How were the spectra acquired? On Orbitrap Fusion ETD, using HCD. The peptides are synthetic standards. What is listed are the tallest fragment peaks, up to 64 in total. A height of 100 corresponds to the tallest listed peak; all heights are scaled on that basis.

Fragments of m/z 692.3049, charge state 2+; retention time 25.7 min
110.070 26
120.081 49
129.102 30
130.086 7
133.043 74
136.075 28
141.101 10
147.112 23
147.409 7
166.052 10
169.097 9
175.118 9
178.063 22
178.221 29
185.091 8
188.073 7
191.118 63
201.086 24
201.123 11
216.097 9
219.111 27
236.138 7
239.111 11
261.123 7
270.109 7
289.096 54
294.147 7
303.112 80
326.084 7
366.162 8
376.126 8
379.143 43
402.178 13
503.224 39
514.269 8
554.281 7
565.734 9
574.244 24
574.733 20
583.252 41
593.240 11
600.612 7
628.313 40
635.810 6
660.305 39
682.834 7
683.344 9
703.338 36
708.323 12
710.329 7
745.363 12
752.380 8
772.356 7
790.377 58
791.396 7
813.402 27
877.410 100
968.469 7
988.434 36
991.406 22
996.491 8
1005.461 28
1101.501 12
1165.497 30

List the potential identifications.
AFC(cam)QSSSLTVHM(ox)
Match probability: 0.99

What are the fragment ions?
110.07 -> imm(H); 120.08 -> imm(F); 133.04 -> imm(C(cam)); 166.05 -> y1; 191.12 -> a2; 201.12 -> internal SL; 216.10 -> internal QS; 219.11 -> b2; 239.11 -> y2-CH4SO; 289.10 -> internal C(cam)Q; 303.11 -> y2; 376.13 -> internal C(cam)QS; 379.14 -> b3; 402.18 -> y3; 503.22 -> y4; 574.24 -> y10-H2O^2; 574.73 -> y10-NH3^2; 583.25 -> y10^2; 660.31 -> precursor-CH4SO^2; 703.34 -> y6; 772.36 -> y7-H2O; 790.38 -> y7; 813.40 -> y8-CH4SO; 877.41 -> y8; 988.43 -> y9-NH3; 1005.46 -> y9; 1101.50 -> y10-CH4SO; 1165.50 -> y10

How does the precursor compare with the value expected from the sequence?
Expected m/z 692.3052; deviation -0.5 ppm.

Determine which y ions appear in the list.
y1, y2, y3, y4, y6, y7, y8, y9 and y10.